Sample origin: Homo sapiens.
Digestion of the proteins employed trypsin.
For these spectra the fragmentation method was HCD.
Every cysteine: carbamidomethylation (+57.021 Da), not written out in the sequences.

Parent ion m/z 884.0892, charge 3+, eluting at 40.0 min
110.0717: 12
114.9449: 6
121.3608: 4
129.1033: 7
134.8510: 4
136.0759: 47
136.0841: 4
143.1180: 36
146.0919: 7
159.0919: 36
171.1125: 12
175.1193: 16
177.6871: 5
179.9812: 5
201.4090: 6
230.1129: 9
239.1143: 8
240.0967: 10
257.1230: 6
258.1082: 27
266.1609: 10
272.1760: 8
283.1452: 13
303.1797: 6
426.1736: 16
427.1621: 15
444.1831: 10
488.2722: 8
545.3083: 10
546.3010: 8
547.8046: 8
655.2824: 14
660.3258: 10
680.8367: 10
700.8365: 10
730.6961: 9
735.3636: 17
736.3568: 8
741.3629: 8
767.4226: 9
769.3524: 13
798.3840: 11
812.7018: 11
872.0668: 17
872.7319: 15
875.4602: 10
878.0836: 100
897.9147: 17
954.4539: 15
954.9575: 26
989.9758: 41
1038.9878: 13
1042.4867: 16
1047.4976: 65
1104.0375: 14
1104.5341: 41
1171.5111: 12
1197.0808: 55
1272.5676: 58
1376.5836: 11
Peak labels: 175.12 (y1 +R), 735.36 (y7), 1042.49 (y10 +SGY), 1171.51 (y11 +E), 1272.57 (y12 +T), 700.84 (y13 2+ +K), 769.35 (y14 2+ +H), 897.91 (y16 2+ +EQ), 954.45 (y17 2+ +I), 989.98 (y18 2+ +A), 1047.50 (y19 2+ +D), 1104.04 (y20 2+ +I), 736.36 (y20 3+), 1197.08 (y21 2+ +W), 798.38 (y21 3+), 257.12 (b2 +QQ), 660.33 (y6-H2O), 1038.99 (y19-NH3 2+), 239.11 (b2-H2O), 240.10 (b2-NH3), 426.17 (b3-NH3), 680.84 (b11-NH3 2+), 878.08 (prec-NH3 3+), 230.11 (int. EQ-CO), 258.11 (int. EQ), 266.16 (int. HK), 110.07 (imm H), 136.08 (imm Y), 159.09 (imm W), 954.96 (y17 2+ 13C), 1104.53 (y20 2+ 13C)
Rank 1: QQWIDAIEQHKTESGYGSESSLR via the M+1 peak [about even] / QQ[Deamidated]WIDAIEQHKTESGYGSESSLR [less likely] / Q[Deamidated]QWIDAIEQHKTESGYGSESSLR [less likely]
Protein's organism: Homo sapiens
Precursor neutral mass: 2649.246 Da (M+1 peak)